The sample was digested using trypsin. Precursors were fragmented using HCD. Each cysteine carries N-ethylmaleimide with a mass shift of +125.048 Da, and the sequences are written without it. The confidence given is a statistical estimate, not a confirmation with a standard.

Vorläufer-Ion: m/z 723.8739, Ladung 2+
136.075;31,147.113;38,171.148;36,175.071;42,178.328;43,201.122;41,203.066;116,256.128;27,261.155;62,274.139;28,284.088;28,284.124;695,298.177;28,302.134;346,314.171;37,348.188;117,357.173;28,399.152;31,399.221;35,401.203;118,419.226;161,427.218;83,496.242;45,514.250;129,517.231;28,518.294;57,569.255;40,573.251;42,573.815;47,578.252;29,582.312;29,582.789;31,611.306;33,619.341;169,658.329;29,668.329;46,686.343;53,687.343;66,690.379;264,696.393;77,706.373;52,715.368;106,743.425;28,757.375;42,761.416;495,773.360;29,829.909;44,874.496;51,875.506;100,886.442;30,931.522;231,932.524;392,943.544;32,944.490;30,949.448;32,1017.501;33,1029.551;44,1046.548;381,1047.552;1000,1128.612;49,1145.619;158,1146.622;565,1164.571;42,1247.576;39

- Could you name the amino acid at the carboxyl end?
  It is lysine (K).

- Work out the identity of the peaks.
  147.113,y1
261.155,y3
348.188,y4
419.226,y5
518.294,y6
619.341,y7
690.379,y8
761.416,y9
874.496,y10
931.522,y11
1046.548,y12
1145.619,y13
203.066,b2
302.134,b3
401.203,b4
573.251,b6
686.343,b7
757.375,b8
284.124,b3-H2O
668.329,b7-H2O
175.071,a2
274.139,a3
715.368,precursor-NH3^2
201.122,internal-TV
314.171,internal-VVN[Deamidated]

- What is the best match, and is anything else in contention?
  DSVVN[Deamidated]GLAATVASGGK
Confidence in the match: 0.99

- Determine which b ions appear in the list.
  b2, b3, b4, b6, b7 and b8.

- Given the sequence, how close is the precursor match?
  The expected m/z is 723.8754, making the error -2.0 ppm.

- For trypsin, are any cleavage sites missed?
  None were missed.